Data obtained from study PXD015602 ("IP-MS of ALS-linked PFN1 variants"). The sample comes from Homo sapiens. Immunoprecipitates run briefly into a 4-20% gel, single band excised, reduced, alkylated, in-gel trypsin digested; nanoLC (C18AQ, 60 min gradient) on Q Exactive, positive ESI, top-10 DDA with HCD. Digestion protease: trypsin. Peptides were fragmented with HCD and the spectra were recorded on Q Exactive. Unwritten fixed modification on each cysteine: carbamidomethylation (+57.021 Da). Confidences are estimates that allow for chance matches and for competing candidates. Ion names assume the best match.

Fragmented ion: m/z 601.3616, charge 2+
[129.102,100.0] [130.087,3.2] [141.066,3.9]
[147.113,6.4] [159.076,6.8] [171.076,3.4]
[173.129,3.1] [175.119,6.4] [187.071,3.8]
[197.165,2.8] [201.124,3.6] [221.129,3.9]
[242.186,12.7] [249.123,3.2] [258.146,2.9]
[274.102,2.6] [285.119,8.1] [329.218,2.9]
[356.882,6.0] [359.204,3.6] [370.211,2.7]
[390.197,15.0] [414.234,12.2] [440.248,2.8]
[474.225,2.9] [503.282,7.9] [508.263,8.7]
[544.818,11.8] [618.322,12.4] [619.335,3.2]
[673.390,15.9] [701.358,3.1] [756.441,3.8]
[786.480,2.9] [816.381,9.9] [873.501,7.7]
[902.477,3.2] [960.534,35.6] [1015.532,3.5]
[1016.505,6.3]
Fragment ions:
* 129.102 = y1-H2O
* 130.087 = y1-NH3
* 147.113 = y1
* 242.186 = b2
* 258.146 = y2-H2O
* 329.218 = b3
* 390.197 = y3
* 503.282 = y4
* 544.818 = y10^2
* 673.390 = y6
* 786.480 = y7
* 873.501 = y8
* 960.534 = y9
Call: LKSSIGLINEK
Confidence: high
Modifications: none; Precursor mass error: +0.7 ppm; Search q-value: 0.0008; Source protein: BPI fold-containing family B member 1 (BPIFB1, Q8TDL5); Position in protein: 317-327; Species: Homo sapiens; Measured neutral mass: 1200.709 Da